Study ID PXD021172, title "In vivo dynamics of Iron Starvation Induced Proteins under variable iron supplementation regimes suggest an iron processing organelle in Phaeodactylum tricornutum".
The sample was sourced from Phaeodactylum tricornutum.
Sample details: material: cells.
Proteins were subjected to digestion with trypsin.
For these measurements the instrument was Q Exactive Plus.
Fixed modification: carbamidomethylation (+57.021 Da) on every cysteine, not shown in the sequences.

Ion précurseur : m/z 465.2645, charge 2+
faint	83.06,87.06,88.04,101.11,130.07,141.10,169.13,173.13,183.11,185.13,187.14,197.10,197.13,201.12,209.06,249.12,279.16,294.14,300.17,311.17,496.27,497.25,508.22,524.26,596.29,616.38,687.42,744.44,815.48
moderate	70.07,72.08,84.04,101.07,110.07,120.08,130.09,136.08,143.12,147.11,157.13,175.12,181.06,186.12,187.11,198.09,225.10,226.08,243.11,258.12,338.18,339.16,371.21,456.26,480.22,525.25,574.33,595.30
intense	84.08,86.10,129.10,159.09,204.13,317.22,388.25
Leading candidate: QNLWAIGK [secure, 99%]
PTMs: none | Precursor error: +1.5 ppm | Neutral mass: 928.514 Da | Residues the ladder does not order: Q1-N2
Annotation:
* 84.04 = imm Q-NH3
* 84.08 = imm K-NH3
* 86.10 = imm L/I
* 87.06 = imm N
* 101.07 = a1
* 101.11 = imm K
* 129.10 = y1-H2O
* 130.09 = y1-NH3
* 147.11 = y1
* 157.13 = int AI-CO
* 159.09 = imm W
* 185.13 = int AI
* 186.12 = y2-H2O
* 187.11 = y2-NH3
* 204.13 = y2
* 225.10 = b2-H2O
* 226.08 = b2-NH3
* 243.11 = b2
* 258.12 = int WA
* 279.16 = y5-NH3²⁺
* 300.17 = int LW
* 317.22 = y3
* 338.18 = b3-H2O
* 339.16 = b3-NH3
* 371.21 = int LWA
* 388.25 = y4
* 456.26 = parent-H2O²⁺
* 524.26 = b4-H2O
* 525.25 = b4-NH3
* 574.33 = y5
* 595.30 = b5-H2O
* 687.42 = y6